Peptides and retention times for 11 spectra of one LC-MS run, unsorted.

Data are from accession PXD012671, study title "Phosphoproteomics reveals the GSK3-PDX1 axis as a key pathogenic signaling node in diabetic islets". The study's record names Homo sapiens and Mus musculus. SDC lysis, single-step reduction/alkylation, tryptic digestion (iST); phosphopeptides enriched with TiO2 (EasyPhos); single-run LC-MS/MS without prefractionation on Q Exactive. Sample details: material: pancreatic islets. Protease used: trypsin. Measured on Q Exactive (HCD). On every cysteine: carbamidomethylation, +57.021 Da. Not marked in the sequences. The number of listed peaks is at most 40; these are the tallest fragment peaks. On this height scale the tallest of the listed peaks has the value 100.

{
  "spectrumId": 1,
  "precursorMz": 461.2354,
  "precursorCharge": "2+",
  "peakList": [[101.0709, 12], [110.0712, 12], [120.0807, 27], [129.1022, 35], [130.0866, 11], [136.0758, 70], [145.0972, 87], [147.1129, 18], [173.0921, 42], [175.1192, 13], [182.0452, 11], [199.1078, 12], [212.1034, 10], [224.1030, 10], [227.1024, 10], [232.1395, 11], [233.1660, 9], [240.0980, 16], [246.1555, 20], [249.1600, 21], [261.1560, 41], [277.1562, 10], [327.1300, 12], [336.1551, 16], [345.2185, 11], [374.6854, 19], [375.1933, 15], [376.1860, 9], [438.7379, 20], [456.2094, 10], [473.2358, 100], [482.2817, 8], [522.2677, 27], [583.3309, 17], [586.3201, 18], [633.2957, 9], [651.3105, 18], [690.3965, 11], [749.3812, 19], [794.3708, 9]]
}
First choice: TAYLPDNK
Posterior probability: 90%
Peak annotations: y1 147.11 | y2 261.16 | y3 376.19 | y4 473.24 | y5 586.32 | y6 749.38 | y6 2+ 375.19 | b2 173.09 | b3 336.16 | y1-H2O 129.10 | y1-NH3 130.09 | y4-NH3 456.21 | a2 145.10 | int(YL-CO) 249.16 | int(YL) 277.16 | int(PDN) 327.13 | immonium Y 136.08
Eluted at 32.5 min

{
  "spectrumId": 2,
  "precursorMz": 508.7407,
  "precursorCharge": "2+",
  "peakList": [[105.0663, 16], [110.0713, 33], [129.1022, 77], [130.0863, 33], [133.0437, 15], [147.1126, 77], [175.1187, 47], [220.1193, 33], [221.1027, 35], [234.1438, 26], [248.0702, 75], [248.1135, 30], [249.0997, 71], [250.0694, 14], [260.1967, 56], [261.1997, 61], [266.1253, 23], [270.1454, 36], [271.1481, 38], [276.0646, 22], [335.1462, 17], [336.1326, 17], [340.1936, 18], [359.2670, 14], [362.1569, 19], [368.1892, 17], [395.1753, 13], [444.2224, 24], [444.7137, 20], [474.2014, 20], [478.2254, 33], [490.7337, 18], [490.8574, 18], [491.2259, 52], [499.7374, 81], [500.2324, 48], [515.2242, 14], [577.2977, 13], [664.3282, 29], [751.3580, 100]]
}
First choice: QHSSVSSER
Posterior probability: 99%
Peak annotations: y1 175.12 | y4 478.23 | y5 577.30 | y6 664.33 | y7 751.36 | y8 2+ 444.71 | b2 266.13 | b2-H2O 248.11 | b2-NH3 249.10 | b3-H2O 335.15 | b3-NH3 336.13 | parent-H2O 2+ 499.74 | parent-NH3 2+ 500.23 | immonium H 110.07
Eluted at 4.3 min

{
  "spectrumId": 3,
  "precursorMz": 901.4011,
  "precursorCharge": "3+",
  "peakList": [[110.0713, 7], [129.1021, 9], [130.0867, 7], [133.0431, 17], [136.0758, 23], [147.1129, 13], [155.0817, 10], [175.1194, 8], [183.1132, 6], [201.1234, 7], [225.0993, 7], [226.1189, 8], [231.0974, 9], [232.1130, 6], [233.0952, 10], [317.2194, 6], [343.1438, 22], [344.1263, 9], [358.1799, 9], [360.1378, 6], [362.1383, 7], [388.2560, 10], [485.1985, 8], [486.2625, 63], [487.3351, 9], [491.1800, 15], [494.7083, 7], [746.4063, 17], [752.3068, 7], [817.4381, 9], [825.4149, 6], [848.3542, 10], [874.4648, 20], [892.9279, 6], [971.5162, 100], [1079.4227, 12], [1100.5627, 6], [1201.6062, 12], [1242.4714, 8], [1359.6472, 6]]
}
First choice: MTEEPLM(ox)CAYCVTEPGAGSDVAGIK
Posterior probability: 99%
Peak annotations: y1 147.11 | y3 317.22 | y4 388.26 | y8 746.41 | y9 817.44 | y10 874.46 | y11 971.52 | y11 2+ 486.26 | y12 1100.56 | y13 1201.61 | b2 233.10 | b3 362.14 | b4 491.18 | b7 848.35 | b9 1079.42 | y1-H2O 129.10 | y1-NH3 130.09 | b3-H2O 344.13 | int(PG) 155.08 | int(VT-H2O) 183.11 | int(VT) 201.12 | int(PGA) 226.12 | int(TE) 231.10 | int(PLM(ox)) 358.18 | int(TEE) 360.14 | int(PGAGSD) 485.20 | int(PLM(ox)CAY) 752.31 | immonium C(cam) 133.04 | immonium Y 136.08
Eluted at 83.3 min

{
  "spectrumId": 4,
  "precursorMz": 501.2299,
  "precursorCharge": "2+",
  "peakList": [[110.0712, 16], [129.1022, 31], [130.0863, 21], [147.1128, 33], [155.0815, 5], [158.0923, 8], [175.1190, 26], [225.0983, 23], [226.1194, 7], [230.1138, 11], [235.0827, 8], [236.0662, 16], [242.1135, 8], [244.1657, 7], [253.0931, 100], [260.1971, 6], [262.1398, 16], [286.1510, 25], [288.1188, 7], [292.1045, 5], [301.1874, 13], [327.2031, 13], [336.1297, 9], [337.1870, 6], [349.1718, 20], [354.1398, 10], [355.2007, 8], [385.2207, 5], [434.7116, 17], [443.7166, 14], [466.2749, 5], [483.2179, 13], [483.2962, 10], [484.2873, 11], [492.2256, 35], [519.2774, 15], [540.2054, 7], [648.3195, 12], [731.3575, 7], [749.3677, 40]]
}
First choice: DHTEGLSDK
Posterior probability: 99%
Peak annotations: y1 147.11 | y2 262.14 | y3 349.17 | y5 519.28 | y6 648.32 | y7 749.37 | y8 2+ 443.72 | b2 253.09 | b3 354.14 | b5 540.21 | y1-H2O 129.10 | y1-NH3 130.09 | y7-H2O 731.36 | y8-H2O 2+ 434.71 | b2-H2O 235.08 | b3-H2O 336.13 | a2 225.10 | parent-H2O 2+ 492.23 | int(TEG) 288.12 | immonium H 110.07
Eluted at 13.4 min

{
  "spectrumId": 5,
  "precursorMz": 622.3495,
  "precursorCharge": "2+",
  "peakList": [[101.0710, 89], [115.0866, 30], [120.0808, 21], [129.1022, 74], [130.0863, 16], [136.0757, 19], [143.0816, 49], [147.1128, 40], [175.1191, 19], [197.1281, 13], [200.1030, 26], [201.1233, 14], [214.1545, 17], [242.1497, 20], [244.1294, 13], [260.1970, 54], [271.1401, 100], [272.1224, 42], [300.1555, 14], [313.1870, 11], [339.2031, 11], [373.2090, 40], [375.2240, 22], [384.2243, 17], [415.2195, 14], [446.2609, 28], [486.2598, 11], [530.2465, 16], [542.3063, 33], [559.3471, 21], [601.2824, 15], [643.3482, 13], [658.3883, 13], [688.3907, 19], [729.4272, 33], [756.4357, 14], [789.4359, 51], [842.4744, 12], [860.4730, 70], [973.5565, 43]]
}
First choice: AAQLATEIADIK
Posterior probability: 99%
Peak annotations: y1 147.11 | y2 260.20 | y3 375.22 | y4 446.26 | y5 559.35 | y6 688.39 | y7 789.44 | y8 860.47 | y9 973.56 | b2 143.08 | b3 271.14 | b4 384.22 | y1-H2O 129.10 | y1-NH3 130.09 | y10-H2O 2+ 542.31 | a2 115.09 | int(AQ) 200.10 | int(QL-CO) 214.15 | int(QL) 242.15 | int(IAD) 300.16 | int(AQL) 313.19 | int(LATE) 415.22 | immonium Q 101.07
Eluted at 73.2 min

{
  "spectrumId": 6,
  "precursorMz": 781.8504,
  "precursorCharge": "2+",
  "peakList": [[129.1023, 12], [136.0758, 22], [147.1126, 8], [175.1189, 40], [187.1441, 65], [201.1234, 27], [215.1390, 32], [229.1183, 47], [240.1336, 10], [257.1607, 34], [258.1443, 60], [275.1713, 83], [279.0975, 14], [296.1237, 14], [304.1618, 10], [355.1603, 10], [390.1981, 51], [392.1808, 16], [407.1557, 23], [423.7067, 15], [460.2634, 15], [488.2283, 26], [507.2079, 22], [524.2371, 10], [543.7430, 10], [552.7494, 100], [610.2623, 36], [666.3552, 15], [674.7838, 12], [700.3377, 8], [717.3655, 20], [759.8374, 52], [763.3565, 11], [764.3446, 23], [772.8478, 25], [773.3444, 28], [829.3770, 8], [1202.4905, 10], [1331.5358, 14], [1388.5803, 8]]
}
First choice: TLEDEEEQERER
Posterior probability: 99%
Peak annotations: y1 175.12 | y2 304.16 | y3 460.26 | y5 717.37 | y6 2+ 423.71 | y7 2+ 488.23 | y8 2+ 552.75 | y9 2+ 610.26 | y10 2+ 674.78 | b2 215.14 | b11 1388.58 | y5-NH3 700.34 | y6-NH3 829.38 | y8-H2O 2+ 543.74 | y9-NH3 1202.49 | y10-NH3 1331.54 | a2 187.14 | parent-H2O 2+ 772.85 | parent-H2O 2+ isotope 773.34
Eluted at 20.6 min

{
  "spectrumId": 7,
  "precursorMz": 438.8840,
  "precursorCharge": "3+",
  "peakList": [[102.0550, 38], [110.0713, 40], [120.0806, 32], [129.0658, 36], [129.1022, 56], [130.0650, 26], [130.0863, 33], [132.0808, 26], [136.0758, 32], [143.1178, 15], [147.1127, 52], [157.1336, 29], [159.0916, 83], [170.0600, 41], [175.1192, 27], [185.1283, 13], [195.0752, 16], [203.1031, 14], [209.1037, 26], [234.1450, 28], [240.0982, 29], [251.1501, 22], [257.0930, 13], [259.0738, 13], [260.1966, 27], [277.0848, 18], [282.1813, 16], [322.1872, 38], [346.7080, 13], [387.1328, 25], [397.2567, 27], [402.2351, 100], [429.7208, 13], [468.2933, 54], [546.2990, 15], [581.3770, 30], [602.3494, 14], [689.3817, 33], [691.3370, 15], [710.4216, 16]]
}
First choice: EQM(ox)EAEIAHLK
Posterior probability: 99%
Peak annotations: y1 147.11 | y2 260.20 | y3 397.26 | y4 468.29 | y5 581.38 | y6 710.42 | y1-H2O 129.10 | y1-NH3 130.09 | y6-H2O 2+ 346.71 | b2-H2O 240.10 | b3-H2O 387.13 | a1 102.06 | int(IAH) 322.19 | immonium H 110.07
Eluted at 37.4 min

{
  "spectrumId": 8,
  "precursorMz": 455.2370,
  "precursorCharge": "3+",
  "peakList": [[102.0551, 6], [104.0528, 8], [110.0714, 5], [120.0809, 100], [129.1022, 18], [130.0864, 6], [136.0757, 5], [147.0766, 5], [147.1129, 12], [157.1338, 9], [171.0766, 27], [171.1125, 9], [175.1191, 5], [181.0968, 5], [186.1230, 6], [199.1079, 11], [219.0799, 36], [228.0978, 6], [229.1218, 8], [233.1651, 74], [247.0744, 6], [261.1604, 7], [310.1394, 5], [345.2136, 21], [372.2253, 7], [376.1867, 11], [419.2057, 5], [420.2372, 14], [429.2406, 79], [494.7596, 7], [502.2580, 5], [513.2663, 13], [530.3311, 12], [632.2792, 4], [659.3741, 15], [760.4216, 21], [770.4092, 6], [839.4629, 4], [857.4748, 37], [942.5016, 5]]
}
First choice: FIDMPTEGKPTK
Posterior probability: 99%
Peak annotations: y1 147.11 | y3 345.21 | y5 530.33 | y6 659.37 | y7 760.42 | y8 857.47 | y8 2+ 429.24 | y9 2+ 494.76 | b2 261.16 | b3 376.19 | y1-H2O 129.10 | y1-NH3 130.09 | y8-H2O 839.46 | y8-H2O 2+ 420.24 | a2 233.17 | int(PT-CO) 171.11 | int(PT-H2O) 181.10 | int(GK) 186.12 | int(PT) 199.11 | int(DM-CO) 219.08 | int(DM) 247.07 | int(PTEGK) 513.27 | immonium E 102.06 | immonium M 104.05 | immonium F 120.08
Eluted at 50.6 min

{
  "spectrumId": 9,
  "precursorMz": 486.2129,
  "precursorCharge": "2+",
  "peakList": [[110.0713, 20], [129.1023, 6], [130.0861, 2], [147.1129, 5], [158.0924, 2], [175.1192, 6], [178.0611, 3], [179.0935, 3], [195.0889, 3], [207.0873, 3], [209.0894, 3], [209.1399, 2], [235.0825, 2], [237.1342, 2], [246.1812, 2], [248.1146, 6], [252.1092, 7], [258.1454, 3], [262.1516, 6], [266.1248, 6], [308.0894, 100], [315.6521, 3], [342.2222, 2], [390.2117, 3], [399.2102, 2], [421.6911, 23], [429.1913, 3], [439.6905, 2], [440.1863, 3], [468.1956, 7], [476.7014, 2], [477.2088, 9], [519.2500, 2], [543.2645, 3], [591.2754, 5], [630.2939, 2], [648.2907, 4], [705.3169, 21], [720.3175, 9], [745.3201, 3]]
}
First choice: EPDSGSHSR
Posterior probability: 99%
Peak annotations: y1 175.12 | y2 262.15 | y3 399.21 | y5 543.26 | y6 630.29 | y6 2+ 315.65 | y7 745.32 | y8 2+ 421.69 | y1-NH3 158.09 | b2-H2O 209.09 | parent-H2O 2+ 477.21 | immonium H 110.07
Eluted at 0.1 min

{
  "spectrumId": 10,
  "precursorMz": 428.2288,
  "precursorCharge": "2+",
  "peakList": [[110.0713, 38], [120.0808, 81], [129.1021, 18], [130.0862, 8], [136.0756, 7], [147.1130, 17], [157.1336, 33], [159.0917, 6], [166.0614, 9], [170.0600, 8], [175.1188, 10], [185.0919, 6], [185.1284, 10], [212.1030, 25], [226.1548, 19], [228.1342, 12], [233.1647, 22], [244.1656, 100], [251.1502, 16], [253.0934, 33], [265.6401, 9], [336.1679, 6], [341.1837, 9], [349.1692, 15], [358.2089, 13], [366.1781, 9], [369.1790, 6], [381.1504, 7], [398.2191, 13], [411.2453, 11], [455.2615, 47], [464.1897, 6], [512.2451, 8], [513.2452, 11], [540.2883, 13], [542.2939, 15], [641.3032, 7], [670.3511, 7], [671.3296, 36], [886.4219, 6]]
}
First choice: AIMEHVR
Posterior probability: 95%
Peak annotations: y1 175.12 | y3 411.25 | y4 540.29 | y5 671.33 | y5 2+ 336.17 | b2 185.13 | a2 157.13 | int(EHV) 366.18 | immonium H 110.07
Eluted at 23.8 min

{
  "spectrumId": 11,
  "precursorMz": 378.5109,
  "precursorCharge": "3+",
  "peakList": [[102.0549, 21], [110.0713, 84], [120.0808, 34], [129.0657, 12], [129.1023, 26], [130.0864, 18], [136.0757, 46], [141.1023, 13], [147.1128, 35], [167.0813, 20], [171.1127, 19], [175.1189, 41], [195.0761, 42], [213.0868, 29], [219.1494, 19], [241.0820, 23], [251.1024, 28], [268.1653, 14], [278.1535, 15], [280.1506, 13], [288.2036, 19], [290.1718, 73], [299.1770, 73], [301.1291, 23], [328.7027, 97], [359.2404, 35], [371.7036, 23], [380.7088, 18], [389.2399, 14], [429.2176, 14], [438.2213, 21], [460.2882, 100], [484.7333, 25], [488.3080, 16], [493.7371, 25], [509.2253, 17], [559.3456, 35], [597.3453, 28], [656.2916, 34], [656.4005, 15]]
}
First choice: EEDYHTALR
Posterior probability: 99%
Peak annotations: y1 175.12 | y2 288.20 | y3 359.24 | y4 460.29 | y5 597.35 | y5 2+ 299.18 | y6 2+ 380.71 | y7 2+ 438.22 | y5-H2O 2+ 290.17 | y6-H2O 2+ 371.70 | y7-H2O 2+ 429.22 | y8-H2O 2+ 493.74 | b2-H2O 241.08 | a1 102.05 | int(YH) 301.13 | immonium H 110.07 | immonium Y 136.08
Eluted at 27.2 min